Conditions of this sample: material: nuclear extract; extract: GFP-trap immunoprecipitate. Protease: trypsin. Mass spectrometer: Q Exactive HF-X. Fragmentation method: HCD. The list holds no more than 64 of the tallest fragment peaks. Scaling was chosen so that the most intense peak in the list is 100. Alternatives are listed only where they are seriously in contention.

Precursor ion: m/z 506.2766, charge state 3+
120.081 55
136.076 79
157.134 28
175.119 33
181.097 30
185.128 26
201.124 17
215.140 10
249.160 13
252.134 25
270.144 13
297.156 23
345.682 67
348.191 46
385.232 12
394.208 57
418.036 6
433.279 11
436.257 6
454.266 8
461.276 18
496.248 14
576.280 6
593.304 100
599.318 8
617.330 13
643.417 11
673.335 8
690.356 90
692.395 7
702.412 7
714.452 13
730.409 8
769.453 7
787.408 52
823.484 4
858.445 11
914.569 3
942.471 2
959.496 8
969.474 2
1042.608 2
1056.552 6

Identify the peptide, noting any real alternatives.
LAYLPTAPPPFSSR, 0.99

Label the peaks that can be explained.
120.081 [Imm-F], 136.076 [Imm-Y], 157.134 [a2+], 175.119 [y1+], 185.128 [b2+], 252.134 [internal PTA-H2O], 270.144 [internal PTA], 297.156 [y5++], 345.682 [y6++], 348.191 [b3+], 394.208 [y7++], 433.279 [a4+], 461.276 [b4+], 496.248 [y4+], 576.280 [y5-NH3+], 593.304 [y5+], 673.335 [y6-NH3+], 690.356 [y6+], 730.409 [b7+], 787.408 [y7+], 858.445 [y8+], 942.471 [y9-NH3+], 959.496 [y9+], 1056.552 [y10+]

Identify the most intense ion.
mz=593.304; ion=y5+; description=the last 5 residues (PFSSR), charge 1+

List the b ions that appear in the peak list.
b2, b3, b4 and b7.